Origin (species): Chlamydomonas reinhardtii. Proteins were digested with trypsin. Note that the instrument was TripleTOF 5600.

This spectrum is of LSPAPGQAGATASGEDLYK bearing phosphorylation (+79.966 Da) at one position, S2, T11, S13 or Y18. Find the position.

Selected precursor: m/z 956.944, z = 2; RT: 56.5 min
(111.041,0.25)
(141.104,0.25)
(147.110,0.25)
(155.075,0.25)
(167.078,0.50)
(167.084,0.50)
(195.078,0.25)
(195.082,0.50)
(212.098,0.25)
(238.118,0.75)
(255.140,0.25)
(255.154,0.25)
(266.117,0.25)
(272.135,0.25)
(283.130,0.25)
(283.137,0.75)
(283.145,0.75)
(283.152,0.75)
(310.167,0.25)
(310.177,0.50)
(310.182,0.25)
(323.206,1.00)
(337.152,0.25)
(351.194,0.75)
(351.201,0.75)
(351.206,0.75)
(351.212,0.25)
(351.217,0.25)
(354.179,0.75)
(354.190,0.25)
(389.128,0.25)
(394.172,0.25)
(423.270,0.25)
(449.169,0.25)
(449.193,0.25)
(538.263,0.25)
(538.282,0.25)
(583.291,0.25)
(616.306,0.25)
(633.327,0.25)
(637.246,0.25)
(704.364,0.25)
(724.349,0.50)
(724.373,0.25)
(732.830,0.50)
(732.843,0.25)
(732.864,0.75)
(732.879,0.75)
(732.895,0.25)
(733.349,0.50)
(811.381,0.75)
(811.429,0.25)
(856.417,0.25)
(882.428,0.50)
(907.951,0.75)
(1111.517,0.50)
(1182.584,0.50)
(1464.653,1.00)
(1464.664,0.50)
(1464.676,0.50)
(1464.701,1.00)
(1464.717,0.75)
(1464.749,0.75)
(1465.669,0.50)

Modified at S2: LS[Phospho]PAPGQAGATASGEDLYK. Judged by y11 at 1111.517, y12 at 1182.584 and y15 at 1464.701, the fit is to S2 and not to T11. When tested against y7 at 811.381, y8 at 882.428 and y15 at 1464.701, the placement at S2 holds and the placement at S13 does not. There is a fit between y2 at 310.177, y7 at 811.381 and y15 at 1464.701 and S2, and none between y2 at 310.177, y7 at 811.381 and y15 at 1464.701 and Y18.

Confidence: near certain, 99%
Matched peaks: 147.110: y1, 283.137: internal PGQ, 310.177: y2, 351.201: b4-H3PO4, 389.128: internal SGED, 538.282: y4, 633.327: b7-H3PO4, 704.364: b8-H3PO4, 724.349: y6, 732.843: y15++, 811.381: y7, 882.428: y8, 907.951: precursor-H3PO4++, 1111.517: y11, 1182.584: y12, 1464.701: y15